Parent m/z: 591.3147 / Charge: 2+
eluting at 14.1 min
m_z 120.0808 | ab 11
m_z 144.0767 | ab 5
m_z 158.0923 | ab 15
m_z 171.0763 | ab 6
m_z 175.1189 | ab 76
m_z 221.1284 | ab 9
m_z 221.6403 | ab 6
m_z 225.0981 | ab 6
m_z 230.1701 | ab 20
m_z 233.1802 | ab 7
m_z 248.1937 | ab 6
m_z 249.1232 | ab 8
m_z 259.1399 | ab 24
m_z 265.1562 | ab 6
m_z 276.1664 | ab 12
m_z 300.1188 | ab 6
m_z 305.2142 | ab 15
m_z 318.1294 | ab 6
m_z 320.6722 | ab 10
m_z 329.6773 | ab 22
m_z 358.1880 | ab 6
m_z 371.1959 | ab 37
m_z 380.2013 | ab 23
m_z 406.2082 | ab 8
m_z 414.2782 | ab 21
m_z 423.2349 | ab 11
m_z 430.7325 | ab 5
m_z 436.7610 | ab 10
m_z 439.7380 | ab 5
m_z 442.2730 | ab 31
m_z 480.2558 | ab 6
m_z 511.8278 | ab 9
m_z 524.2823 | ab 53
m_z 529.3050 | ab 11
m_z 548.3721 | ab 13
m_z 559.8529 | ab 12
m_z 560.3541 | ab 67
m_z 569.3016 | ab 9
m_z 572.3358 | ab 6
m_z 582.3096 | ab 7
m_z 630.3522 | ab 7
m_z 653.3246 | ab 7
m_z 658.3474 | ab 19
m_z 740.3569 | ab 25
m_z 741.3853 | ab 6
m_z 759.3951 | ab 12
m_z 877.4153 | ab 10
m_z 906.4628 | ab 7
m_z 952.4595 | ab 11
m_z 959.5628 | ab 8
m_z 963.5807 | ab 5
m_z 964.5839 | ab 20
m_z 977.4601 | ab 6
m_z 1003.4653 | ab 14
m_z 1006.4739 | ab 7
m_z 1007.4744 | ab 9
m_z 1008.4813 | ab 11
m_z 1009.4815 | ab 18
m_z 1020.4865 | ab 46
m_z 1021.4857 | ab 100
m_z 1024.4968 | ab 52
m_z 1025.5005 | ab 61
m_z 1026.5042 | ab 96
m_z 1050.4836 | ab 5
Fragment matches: y1 = 175.1189, y2 = 276.1664, y3 = 423.2349, y4 = 524.2823, y5 = 653.3246, y6 = 740.3569, b1 = 442.2730, b2 = 529.3050, b3 = 658.3474, b4 = 759.3951, b4^2+ = 380.2013, b5 = 906.4628, y1-NH3 = 158.0923, y2-NH3 = 259.1399, y3-NH3 = 406.2082, b4-H2O = 741.3853, b4-H2O^2+ = 371.1959, a1 = 414.2782, a3 = 630.3522, precursor-H2O^2+ = 582.3096, internal SET-H2O = 300.1188, internal SET = 318.1294, imm(F) = 120.0808, tag ion = 305.2142
Putative peptide: [TMTpro]-HSETFTR
Estimated confidence: 0.99
Alternative assignments: none
Molecular formula: C45[13C]7H81N13[15N]2O16
Intensity explained: 38%
Bonds covered: 6 of 6
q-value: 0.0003
Protein: COP9 signalosome complex subunit 3 (Cops3, Q68FW9)
Protein positions: 282-288
Precursor neutral mass: 1180.615 Da
Residues whose order the peaks leave open: none

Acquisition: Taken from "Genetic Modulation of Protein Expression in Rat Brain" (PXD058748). Organism: Rattus norvegicus. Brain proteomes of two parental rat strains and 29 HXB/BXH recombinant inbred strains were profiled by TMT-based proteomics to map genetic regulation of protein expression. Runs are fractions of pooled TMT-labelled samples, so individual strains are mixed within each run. The sample: material: whole brain. The digest was prepared with trypsin. Data were collected with HCD fragmentation on Orbitrap Fusion.